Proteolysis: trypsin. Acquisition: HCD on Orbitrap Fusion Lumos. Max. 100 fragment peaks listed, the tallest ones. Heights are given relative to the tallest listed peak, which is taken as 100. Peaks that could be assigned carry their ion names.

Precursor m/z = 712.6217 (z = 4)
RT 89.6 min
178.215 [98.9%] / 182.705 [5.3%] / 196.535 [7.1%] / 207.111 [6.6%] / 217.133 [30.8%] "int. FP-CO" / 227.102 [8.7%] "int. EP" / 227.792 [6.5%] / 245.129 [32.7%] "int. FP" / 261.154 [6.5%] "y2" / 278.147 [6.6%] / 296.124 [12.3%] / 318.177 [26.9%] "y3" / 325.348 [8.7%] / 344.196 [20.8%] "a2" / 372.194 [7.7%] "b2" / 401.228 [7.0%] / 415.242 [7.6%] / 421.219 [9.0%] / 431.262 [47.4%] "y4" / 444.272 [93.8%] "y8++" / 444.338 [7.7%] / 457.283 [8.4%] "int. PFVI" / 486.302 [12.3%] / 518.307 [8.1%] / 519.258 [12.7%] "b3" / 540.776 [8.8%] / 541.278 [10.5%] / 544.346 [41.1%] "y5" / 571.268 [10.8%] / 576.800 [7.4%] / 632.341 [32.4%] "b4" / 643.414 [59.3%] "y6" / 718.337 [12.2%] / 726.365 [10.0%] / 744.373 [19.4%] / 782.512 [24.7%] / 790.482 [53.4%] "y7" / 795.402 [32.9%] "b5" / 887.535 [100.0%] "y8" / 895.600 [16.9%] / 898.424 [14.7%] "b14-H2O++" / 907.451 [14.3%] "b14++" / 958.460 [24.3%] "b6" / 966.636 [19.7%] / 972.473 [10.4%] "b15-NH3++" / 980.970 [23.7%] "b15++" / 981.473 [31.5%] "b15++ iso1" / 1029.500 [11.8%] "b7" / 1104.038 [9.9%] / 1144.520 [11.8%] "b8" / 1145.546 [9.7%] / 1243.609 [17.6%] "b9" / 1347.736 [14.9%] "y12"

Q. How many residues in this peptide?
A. Its length is 23 residues.

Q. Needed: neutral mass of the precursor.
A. 2846.458 Da, which is the difference m/z − 1.00728 multiplied by 4.

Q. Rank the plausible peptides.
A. K[+114.0429]EFIYYADVKEPESFPFVILGNK - confident, 99%